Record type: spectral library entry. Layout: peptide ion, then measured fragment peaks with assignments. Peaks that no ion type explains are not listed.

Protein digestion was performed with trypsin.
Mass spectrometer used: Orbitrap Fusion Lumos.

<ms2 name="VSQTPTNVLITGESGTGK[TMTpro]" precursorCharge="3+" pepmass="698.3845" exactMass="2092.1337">
<mz>159.076 216.098 230.113 288.118 295.139 297.155 305.214 313.150 315.166 324.703 368.219 375.150 412.219 416.213 451.319 461.252 508.341 513.266 525.303 609.389 648.399 666.411 710.346 728.359 735.431 753.441 809.413 827.425 921.498 939.510 1022.539 1040.550 1135.624 1153.642</mz>
<intensity>158 59 91 120 60 103 96 149 94 201 206 65 337 138 419 54 999 89 223 345 156 515 120 130 188 327 87 167 139 135 210 157 101 58</intensity>
<assignment>"int TG" "int SQ" "int QT" "int TGE" "int PTN-H2O" "b3-H2O" "cleaved tag" "int PTN" "b3" "y4-H2O²⁺" "y5-H2O²⁺" "int TGES" "int PTNV" "b4" "y1" "y7-H2O²⁺" "y2" "b5" "int PTNVL" "y3" "y4-H2O" "y4" "b7-H2O" "b7" "y5-H2O" "y5" "b8-H2O" "b8" "y7-H2O" "y7" "y8-H2O" "y8" "y9-H2O" "y9"</assignment>
</ms2>
Assignment confidence: 0.99